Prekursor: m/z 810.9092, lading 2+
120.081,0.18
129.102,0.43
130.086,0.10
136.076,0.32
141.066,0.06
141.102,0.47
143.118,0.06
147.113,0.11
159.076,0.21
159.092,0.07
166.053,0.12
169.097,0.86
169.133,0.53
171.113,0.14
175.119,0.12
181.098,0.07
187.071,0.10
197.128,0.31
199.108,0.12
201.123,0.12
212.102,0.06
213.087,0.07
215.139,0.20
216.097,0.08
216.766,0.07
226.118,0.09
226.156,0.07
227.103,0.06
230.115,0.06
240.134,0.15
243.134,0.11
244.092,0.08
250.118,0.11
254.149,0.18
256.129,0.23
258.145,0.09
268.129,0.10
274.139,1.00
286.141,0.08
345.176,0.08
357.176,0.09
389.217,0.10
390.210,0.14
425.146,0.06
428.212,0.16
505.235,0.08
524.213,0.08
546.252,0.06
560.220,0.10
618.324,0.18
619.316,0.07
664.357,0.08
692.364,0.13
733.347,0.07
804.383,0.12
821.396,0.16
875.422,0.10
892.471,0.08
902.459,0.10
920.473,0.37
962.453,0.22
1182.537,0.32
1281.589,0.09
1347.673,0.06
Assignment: KETYGIEVPTSAAPAS
Est. probability: 90%
Other possibilities: none
Elemental formula: C71H113N17O26
Error: -0.3 ppm
Bond coverage: 6 of 15
Specificity: one end was not made by the enzyme
Order taken from the database: K1-E2, T3-I6, P9-A12, P14-S16
Peak assignments: 136.08 -> Y immonium | 159.08 -> y2-H2O+ | 212.10 -> int SAA-H2O | 230.12 -> int SAA | 240.13 -> b2-H2O+ | 256.13 -> y3-H2O+ | 258.15 -> b2+ | 268.13 -> int PTS-H2O | 274.14 -> y3+ | 286.14 -> int PTS | 345.18 -> y4+ | 357.18 -> int PTSA | 428.21 -> int PTSAA | 505.24 -> b4-NH3+ | 692.36 -> b6+ | 804.38 -> b7-NH3+ | 821.40 -> b7+ | 892.47 -> a8+ | 902.46 -> b8-H2O+ | 920.47 -> b8+ | 1347.67 -> b13+

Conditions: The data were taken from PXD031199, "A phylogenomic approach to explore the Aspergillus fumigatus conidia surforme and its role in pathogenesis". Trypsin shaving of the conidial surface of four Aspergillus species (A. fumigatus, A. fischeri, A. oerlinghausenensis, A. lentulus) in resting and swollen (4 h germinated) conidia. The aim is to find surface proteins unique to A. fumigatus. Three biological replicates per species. The sample: material: conidial surface peptides (trypsin shaving); medium: potato dextrose agar. Proteolytic enzyme: trypsin. The peptides were measured on Q Exactive HF.